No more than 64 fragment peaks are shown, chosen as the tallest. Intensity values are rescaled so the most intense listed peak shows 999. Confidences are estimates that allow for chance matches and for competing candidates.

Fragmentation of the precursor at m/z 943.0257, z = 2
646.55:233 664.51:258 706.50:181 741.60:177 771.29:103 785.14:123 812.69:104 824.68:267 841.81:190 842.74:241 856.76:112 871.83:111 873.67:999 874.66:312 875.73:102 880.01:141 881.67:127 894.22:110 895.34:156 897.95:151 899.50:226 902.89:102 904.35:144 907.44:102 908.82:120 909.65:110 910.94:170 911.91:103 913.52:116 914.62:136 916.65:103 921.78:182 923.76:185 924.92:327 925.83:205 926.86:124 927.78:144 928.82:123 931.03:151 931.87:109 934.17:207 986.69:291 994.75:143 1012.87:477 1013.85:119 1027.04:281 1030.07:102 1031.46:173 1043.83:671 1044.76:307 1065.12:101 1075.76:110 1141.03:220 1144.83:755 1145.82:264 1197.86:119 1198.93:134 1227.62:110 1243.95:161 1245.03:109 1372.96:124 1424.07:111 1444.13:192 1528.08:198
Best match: IASAVAEVTGLPFVTAPNK
Confidence: 0.90
Other contenders: none found
Mods: none
Theoretical neutral mass: 1884.0357 Da
Precursor error: +0.6 ppm
Bonds covered: 8 of 18
Observed mass: 1884.037 Da
Matched peaks:
646.55 233 unknown
664.51 258 unknown
706.50 181 unknown
741.60 177 b8
771.29 103 unknown
785.14 123 unknown
812.69 104 unknown
824.68 267 b9-H2O
841.81 190 unknown
842.74 241 b9
856.76 112 unknown
871.83 111 unknown
873.67 999 y8
874.66 312 y8 isotope
875.73 102 unknown
880.01 141 unknown
881.67 127 b10-H2O
894.22 110 unknown
895.34 156 unknown
897.95 151 unknown
899.50 226 b10
902.89 102 unknown
904.35 144 unknown
907.44 102 unknown
908.82 120 unknown
909.65 110 unknown
910.94 170 unknown
911.91 103 unknown
913.52 116 unknown
914.62 136 unknown
916.65 103 unknown
921.78 182 unknown
923.76 185 unknown
924.92 327 unknown
925.83 205 unknown
926.86 124 unknown
927.78 144 unknown
928.82 123 unknown
931.03 151 unknown
931.87 109 unknown
934.17 207 p-H2O(2+)
986.69 291 y9
994.75 143 b11-H2O
1012.87 477 b11
1013.85 119 b11 isotope
1027.04 281 unknown
1030.07 102 unknown
1031.46 173 unknown
1043.83 671 y10
1044.76 307 y10 isotope
1065.12 101 unknown
1075.76 110 unknown
1141.03 220 unknown
1144.83 755 y11
1145.82 264 y11 isotope
1197.86 119 unknown
1198.93 134 unknown
1227.62 110 unknown
1243.95 161 y12
1245.03 109 y12 isotope
1372.96 124 y13
1424.07 111 unknown
1444.13 192 y14
1528.08 198 b16

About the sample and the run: The sample originates from Selaginella moellendorffii. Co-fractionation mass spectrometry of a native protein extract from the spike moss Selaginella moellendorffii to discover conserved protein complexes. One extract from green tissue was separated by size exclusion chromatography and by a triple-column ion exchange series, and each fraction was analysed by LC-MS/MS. Digestion protease: trypsin. The instrument used was Orbitrap Fusion Lumos. Low-resolution MS/MS; allow 0.5 m/z on fragment masses.